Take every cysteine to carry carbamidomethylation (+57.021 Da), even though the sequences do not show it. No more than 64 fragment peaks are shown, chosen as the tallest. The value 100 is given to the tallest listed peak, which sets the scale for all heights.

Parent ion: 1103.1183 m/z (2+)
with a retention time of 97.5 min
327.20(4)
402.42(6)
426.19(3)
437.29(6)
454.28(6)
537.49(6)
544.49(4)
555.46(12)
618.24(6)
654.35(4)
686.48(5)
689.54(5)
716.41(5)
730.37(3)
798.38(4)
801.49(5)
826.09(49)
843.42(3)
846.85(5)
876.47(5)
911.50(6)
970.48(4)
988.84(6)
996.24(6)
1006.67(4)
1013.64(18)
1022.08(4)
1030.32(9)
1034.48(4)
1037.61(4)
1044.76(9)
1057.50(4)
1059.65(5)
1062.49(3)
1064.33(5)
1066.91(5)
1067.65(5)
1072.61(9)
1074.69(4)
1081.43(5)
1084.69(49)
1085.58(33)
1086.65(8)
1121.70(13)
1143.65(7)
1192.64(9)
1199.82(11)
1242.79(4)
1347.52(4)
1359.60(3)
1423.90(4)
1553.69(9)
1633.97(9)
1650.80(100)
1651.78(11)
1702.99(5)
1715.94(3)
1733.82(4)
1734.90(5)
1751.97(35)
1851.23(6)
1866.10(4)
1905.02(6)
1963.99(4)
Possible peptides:
- KILVTPPQEDAPSVNITNIR (prob. 0.99)
Modified residues: none; Molecular formula: C97H165N27O31; Backbone bonds with an ion: 10 of 19; Measured neutral mass: 2204.222 Da; Order not fixed by the main ion series: K1-I2, L3-V4, P7-E9, P12-V14, N15-I16, N18-R20
Marked peaks:
* 327.20 = a3
* 402.42 = y3
* 437.29 = b4-NH3
* 454.28 = b4
* 537.49 = b5-H2O
* 555.46 = b5
* 730.37 = y6
* 826.09 = y15++
* 876.47 = y16++
* 988.84 = b9-H2O
* 1006.67 = b9
* 1013.64 = y9
* 1030.32 = y19-H2O++
* 1067.65 = y10-NH3
* 1084.69 = y10
* 1085.58 = y10 M+1
* 1121.70 = b10
* 1192.64 = b11
* 1199.82 = y11
* 1553.69 = y14
* 1633.97 = y15-NH3
* 1650.80 = y15
* 1651.78 = y15 M+1
* 1702.99 = b16
* 1733.82 = y16-H2O
* 1734.90 = y16-NH3
* 1751.97 = y16
* 1963.99 = y18

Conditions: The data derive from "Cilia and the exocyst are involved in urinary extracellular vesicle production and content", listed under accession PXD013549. The sample was prepared from Canis lupus familiaris. Sample conditions: strain: MDCK; material: extracellular vesicles from conditioned medium; medium: MEM with 5% exosome-depleted FBS; extract: ultracentrifugation pellet, tryptic digest. Proteins were digested with trypsin. Note that the instrument was LTQ Orbitrap Elite. Low-resolution MS/MS; allow 0.5 m/z on fragment masses.